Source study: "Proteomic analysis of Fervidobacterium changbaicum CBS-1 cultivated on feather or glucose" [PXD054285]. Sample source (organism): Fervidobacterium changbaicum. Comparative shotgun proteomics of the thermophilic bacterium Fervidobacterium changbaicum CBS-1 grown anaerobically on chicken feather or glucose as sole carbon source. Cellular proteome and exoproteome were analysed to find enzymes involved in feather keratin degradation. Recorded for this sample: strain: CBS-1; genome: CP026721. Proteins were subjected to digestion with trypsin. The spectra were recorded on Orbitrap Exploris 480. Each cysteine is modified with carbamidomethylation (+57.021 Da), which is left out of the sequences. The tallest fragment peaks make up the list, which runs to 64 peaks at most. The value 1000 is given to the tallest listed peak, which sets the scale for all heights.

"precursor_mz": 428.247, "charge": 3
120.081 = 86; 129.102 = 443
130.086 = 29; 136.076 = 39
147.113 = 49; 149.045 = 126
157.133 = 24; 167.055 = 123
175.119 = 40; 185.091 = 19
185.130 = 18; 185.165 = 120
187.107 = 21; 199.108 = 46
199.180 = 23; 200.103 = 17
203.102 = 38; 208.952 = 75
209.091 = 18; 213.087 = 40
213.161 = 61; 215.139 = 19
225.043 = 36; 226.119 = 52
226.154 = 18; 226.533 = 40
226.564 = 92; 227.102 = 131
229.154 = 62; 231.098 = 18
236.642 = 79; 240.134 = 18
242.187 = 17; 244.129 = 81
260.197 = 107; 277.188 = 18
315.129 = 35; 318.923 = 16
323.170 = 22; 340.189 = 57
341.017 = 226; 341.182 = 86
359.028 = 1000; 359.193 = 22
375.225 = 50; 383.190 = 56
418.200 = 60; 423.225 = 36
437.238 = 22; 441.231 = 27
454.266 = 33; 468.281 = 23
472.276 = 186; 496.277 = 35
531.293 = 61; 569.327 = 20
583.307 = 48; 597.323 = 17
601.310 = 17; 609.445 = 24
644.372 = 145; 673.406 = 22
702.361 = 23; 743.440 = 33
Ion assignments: 236.642 = y4 2+, 242.187 = b2, 260.197 = y2, 375.225 = y3, 454.266 = y4-H2O, 468.281 = b4, 472.276 = y4, 583.307 = y5-H2O, 601.310 = y5, 702.361 = y6
What it could be:
* IKPEITEPDKL (90%)
Calculated monoisotopic mass: 1281.7180 Da | Bonds covered: 7 of 10 | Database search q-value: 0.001 | Source protein: Uncharacterized protein (CBS1_04960, A0ABX5QRW9) | Location: 152-162 | Termini: one end was not made by the enzyme | Order not shown by the fragments: I1-K2, P3-E4, K10-L11